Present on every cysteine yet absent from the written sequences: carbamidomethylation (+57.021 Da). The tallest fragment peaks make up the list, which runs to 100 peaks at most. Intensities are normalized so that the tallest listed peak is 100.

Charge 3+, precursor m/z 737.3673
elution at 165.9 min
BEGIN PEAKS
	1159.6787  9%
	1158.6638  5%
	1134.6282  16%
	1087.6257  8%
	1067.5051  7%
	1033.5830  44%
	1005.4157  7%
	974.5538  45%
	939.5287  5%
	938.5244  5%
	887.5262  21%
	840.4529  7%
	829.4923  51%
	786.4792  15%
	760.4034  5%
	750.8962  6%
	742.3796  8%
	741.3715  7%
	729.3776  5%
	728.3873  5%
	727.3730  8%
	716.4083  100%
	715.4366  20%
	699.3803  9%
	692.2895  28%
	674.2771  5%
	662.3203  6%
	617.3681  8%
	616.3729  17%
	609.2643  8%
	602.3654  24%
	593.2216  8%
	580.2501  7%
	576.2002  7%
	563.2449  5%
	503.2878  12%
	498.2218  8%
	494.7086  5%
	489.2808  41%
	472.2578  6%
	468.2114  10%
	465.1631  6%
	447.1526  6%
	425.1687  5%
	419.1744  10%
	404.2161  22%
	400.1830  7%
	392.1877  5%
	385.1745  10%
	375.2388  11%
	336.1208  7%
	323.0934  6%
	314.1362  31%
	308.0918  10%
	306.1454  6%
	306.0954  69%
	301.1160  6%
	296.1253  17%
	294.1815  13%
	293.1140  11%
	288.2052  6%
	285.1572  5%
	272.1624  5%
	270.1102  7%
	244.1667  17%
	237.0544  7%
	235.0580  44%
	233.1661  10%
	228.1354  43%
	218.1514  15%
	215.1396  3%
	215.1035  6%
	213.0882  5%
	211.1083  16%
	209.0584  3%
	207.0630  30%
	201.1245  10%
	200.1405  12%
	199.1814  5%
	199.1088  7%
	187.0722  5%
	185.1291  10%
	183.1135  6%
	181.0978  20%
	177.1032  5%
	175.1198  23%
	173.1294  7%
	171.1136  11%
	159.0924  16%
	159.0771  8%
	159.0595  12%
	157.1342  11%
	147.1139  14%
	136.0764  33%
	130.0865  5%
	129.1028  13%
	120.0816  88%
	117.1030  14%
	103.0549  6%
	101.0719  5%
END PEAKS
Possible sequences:
#1 VQGDYEPTDATGFININSLR | 99%
Elemental formula: C96H148N26O34
Theoretical neutral mass: 2209.0651 Da
Mass error: +6.8 ppm
Backbone bonds with an ion: 15 of 19
Protein: Argininosuccinate synthase (ASS1, P00966)
Protein's organism: Homo sapiens
Measured neutral mass: 2209.080 Da
Stretches of unproven order: V1-Q2, P7-D9, G12-F13
Peak labels: 101.07 -> immonium Q, 120.08 -> immonium F, 136.08 -> immonium Y, 159.08 -> int(TG), 171.11 -> int(PT-CO), 173.13 -> int(SL-CO), 175.12 -> y1+, 181.10 -> int(PT-H2O), 183.11 -> int(SL-H2O), 187.07 -> int(DA), 199.11 -> int(PT), 200.14 -> a2+, 201.12 -> int(SL), 211.11 -> b2-NH3+, 228.14 -> b2+, 285.16 -> b3+, 288.21 -> y2+, 293.11 -> int(YE), 296.13 -> int(PTD-H2O), 301.12 -> int(QGD), 306.15 -> int(TGF), 314.14 -> int(PTD), 336.12 -> int(GDY), 375.24 -> y3+, 385.17 -> int(PTDA), 400.18 -> b4+, 465.16 -> int(GDYE), 472.26 -> y4-NH3+, 489.28 -> y4+, 563.24 -> b5+, 602.37 -> y5+, 674.28 -> b6-H2O+, 692.29 -> b6+, 699.38 -> y6-NH3+, 716.41 -> y6+, 750.90 -> y14-H2O++, 829.49 -> y7+, 1005.42 -> b9+, 1033.58 -> y9+, 1134.63 -> y10+

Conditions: The sample was sourced from Homo sapiens. Recorded for this sample: method: Q Exactive, LC-MS/MS. The spectra were recorded with HCD fragmentation.